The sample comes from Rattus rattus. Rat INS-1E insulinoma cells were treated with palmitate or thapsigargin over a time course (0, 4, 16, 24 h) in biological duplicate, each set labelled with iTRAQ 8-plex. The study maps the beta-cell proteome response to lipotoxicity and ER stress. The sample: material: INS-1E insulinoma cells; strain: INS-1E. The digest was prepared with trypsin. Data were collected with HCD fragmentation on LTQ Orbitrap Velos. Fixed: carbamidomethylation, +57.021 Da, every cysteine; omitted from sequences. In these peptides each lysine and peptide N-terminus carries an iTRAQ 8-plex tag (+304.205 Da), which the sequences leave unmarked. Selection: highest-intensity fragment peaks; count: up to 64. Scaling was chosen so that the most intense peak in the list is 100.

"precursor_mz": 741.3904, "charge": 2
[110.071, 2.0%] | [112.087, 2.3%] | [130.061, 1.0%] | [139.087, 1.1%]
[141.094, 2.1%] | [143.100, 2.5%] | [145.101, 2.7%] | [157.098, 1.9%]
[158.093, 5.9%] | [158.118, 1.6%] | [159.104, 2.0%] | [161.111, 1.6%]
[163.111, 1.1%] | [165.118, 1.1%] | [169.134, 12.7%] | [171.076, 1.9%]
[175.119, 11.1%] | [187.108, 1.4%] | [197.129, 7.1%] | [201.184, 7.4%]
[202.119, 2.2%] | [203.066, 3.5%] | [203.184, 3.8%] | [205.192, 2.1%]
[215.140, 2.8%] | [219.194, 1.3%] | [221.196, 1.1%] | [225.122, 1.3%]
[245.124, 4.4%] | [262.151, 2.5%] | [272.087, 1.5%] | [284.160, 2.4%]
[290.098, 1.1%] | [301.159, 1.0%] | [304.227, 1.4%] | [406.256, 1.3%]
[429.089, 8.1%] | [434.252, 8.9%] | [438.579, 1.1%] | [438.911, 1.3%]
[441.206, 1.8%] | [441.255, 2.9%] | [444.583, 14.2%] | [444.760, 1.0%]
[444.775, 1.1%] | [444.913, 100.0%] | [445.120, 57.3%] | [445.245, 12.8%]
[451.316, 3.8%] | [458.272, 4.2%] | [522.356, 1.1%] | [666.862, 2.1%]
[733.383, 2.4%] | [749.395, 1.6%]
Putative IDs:
  EISDSSTPVSR (good)
Formula: C54[13C]7H104N17[15N]O24 | Calculated mass: 1480.7676 Da | Precursor error: -0.9 ppm | Explained intensity: 13% | Bonds covered: 5 of 10 | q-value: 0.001 | Order taken from the database: I2-D4, S5-T7, P8-V9
What each peak is: immonium R-NH3 (112.09); y(1)-NH3 (158.09); y(1) (175.12); y(2)-NH3 (245.12); y(2) (262.15); a(1) (406.26); b(1) (434.25); y(4) (458.27); y(7) (733.38); b(4) (749.40)